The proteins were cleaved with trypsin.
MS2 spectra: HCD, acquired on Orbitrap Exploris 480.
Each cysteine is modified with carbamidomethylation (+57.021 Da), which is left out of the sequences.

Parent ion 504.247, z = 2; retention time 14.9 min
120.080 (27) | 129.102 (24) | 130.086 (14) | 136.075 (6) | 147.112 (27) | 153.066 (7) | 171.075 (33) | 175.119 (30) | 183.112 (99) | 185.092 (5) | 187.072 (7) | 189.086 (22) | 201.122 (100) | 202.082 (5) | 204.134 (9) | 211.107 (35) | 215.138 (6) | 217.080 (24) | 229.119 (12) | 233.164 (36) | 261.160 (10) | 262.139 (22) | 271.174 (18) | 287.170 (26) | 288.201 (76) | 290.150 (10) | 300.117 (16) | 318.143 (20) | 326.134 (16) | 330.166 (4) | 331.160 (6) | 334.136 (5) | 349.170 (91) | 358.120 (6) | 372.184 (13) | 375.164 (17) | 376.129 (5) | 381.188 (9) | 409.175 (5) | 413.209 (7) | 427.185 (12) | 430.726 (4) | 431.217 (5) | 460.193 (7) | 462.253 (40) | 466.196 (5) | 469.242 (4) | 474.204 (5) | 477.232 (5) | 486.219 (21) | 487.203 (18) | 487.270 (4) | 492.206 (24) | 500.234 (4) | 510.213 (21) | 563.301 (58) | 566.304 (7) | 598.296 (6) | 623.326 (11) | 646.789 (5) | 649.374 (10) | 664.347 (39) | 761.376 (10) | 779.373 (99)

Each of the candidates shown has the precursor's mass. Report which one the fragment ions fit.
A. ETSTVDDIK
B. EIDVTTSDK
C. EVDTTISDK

Answer: C, EVDTTISDK. Tally of matched b and y ions: 1 for A, 3 for B and 8 for C.

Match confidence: very strong
Explained peaks:
ion	m/z
y(1) +K	147.112
y(2) +D	262.139
y(3) +S	349.170
y(4) +I	462.253
y(5) +T	563.301
y(6) +T	664.347
y(7) +D	779.373
b(2) +EV	229.119
y(1)-18	129.102
y(1)-17	130.086
y(3)-18	331.160
y(7)-18^2	381.188
b(2)-18	211.107
b(3)-18	326.134
a(2)	201.122
int(DT-28)	189.086
int(TI)	215.138
int(DT)	217.080